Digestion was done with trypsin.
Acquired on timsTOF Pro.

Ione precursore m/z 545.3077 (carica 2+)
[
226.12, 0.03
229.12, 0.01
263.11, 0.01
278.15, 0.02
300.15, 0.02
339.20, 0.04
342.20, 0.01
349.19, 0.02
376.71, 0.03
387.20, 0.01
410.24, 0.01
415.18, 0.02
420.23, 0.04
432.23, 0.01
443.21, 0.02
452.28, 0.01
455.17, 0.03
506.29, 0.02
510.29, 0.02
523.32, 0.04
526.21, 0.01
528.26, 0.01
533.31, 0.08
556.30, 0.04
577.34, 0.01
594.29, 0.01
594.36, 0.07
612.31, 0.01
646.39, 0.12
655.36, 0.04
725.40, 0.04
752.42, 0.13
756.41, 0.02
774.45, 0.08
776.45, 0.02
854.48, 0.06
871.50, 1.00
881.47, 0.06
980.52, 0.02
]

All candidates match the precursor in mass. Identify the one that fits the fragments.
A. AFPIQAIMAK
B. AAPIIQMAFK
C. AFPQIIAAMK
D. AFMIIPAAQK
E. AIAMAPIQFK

C, AFPQIIAAMK.

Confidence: 99%
Peak annotations: y8 (871.50) | y6 (646.39) | y5 (533.31) | y7 (774.45) | int(PQIIAA) (594.36) | y8-NH3 (854.48) | int(PQI) (339.20) | y4 (420.23) | int(PQIIA) (523.32) | int(PQ) (226.12) | y3 (349.19) | y2 (278.15) | int(IAAM) (387.20) | int(PQII) (452.28)
Looks chimeric with: EDIDAIVEPVLMHR, 3+, precursor 546.28. Ions: y3 (443.21) | y4 (556.30) | y6 (752.42) | y7 (881.47) | y8 (980.52)